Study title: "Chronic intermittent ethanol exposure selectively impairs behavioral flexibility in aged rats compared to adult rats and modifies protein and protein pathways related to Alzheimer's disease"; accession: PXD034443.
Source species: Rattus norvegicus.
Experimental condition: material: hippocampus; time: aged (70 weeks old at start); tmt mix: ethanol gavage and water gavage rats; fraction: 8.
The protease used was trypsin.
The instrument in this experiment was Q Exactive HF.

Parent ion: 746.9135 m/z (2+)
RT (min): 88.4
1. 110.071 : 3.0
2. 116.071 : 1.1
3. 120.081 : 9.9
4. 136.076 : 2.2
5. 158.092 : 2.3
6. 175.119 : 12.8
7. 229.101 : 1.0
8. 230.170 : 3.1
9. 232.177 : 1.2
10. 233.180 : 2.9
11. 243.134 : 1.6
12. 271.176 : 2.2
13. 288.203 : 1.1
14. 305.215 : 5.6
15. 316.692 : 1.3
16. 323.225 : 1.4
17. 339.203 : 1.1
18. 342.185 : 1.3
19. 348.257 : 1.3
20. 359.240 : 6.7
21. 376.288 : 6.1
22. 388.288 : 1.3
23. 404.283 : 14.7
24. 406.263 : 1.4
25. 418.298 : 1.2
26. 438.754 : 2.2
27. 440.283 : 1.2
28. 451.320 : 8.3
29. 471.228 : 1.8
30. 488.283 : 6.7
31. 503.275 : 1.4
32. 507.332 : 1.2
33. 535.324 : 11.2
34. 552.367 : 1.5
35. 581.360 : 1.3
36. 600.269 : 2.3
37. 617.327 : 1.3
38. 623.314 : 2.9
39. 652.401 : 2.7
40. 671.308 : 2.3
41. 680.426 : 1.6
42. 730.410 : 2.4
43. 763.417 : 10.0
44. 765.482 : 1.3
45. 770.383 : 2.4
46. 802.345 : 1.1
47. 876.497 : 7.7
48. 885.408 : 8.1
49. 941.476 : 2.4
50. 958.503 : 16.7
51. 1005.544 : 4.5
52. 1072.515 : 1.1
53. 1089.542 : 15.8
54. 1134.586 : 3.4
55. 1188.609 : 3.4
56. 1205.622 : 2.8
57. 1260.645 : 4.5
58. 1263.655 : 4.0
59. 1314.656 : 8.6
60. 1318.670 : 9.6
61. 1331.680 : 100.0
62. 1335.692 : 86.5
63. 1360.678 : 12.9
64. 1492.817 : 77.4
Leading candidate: [TMTpro]-VMPMLEEALR, 0.99
Modified residues: a TMTpro tag on the N-terminus | Calculated monoisotopic mass: 1491.8114 Da | Precursor mass error: +0.7 ppm | Bonds covered: 8 of 9 | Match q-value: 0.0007 | Stretches of unproven order: P3-M4
Assignments: 175.119 y1 | 288.203 y2 | 359.240 y3 | 488.283 y4 | 617.327 y5 | 730.410 y6 | 958.503 y8 | 1089.542 y9 | 404.283 b1 | 535.324 b2 | 763.417 b4 | 876.497 b5 | 1005.544 b6 | 1134.586 b7 | 1205.622 b8 | 158.092 y1-NH3 | 271.176 y2-NH3 | 941.476 y8-NH3 | 1072.515 y9-NH3 | 376.288 a1 | 507.332 a2 | 1492.817 parent | 342.185 internal PML | 471.228 internal PMLE | 600.269 internal PMLEE | 671.308 internal PMLEEA | 305.215 whole tag